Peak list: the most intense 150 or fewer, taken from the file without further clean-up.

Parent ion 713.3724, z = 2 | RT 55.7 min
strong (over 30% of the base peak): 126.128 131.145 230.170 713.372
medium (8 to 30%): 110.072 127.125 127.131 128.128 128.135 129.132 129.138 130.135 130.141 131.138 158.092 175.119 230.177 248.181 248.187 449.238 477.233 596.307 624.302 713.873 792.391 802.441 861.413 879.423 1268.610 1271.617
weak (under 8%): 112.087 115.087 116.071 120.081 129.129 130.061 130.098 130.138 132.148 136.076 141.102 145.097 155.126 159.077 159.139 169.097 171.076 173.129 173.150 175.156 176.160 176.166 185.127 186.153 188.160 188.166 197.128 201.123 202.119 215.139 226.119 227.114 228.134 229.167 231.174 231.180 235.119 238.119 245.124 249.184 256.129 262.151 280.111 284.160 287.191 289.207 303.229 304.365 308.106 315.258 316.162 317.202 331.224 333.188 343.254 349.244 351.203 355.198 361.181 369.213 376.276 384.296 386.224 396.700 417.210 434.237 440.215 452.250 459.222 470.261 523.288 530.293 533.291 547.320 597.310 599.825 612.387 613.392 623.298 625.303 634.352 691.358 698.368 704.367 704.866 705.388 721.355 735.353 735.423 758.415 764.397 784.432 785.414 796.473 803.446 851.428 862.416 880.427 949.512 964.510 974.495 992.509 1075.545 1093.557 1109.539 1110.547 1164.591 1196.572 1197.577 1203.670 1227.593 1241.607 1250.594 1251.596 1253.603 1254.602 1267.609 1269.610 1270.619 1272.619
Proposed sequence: (+229.16)-SC(+57.02)FPASLTASR (prob. 0.99)
Precursor mass error: +1.2 ppm; From protein: 7SK snRNA methylphosphate capping enzyme (MEPCE, Q7L2J0); Position in protein: 521-531; Protein's organism: Homo sapiens
Fragment annotation:
175.12 → y1
262.15 → y2
333.19 → y3
434.24 → y4
547.32 → y5
634.35 → y6
705.39 → y7
802.44 → y8
949.51 → y9
1109.54 → y10
317.20 → b1
477.23 → b2
624.30 → b3
721.36 → b4
792.39 → b5
879.42 → b6
992.51 → b7
1093.56 → b8
1164.59 → b9
158.09 → y1-17
245.12 → y2-17
316.16 → y3-17
417.21 → y4-17
530.29 → y5-17
784.43 → y8-18
785.41 → y8-17
459.22 → b2-18
861.41 → b6-18
974.50 → b7-18
1075.55 → b8-18
289.21 → a1
449.24 → a2
596.31 → a3
764.40 → a5
851.43 → a6
964.51 → a7
704.37 → parent-18(2+)
713.37 → parent(2+)
141.10 → internal-PA-28
159.08 → internal-AS
169.10 → internal-PA
173.13 → internal-SL-28
197.13 → internal-LT-18
201.12 → internal-SL
215.14 → internal-LT
238.12 → internal-PAS-18
256.13 → internal-PAS
280.11 → internal-C(+57.02)F-28
308.11 → internal-C(+57.02)F
369.21 → internal-PASL
470.26 → internal-PASLT
112.09 → imm(R-17)
120.08 → imm(F)
230.17 → intact tag
126.13 → reporter
127.13 → reporter
127.13 → reporter
128.13 → reporter
128.14 → reporter
129.13 → reporter
129.13 → reporter
129.14 → reporter
130.14 → reporter
130.14 → reporter
130.14 → reporter
131.14 → reporter
131.15 → reporter
132.15 → reporter+i
231.17 → intact tag+i
597.31 → a3+i
625.30 → b3+i
704.87 → parent-18(2+)+i
713.87 → parent(2+)+i
803.45 → y8+i
862.42 → b6-18+i
880.43 → b6+i
1110.55 → y10+i

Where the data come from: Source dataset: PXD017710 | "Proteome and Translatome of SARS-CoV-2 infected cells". The biological source of the sample is Homo sapiens. Sample details: run type: fraction series; material: cells; fraction: 6. Enzyme used for proteolysis: trypsin. Data were collected with HCD fragmentation on Q Exactive HF.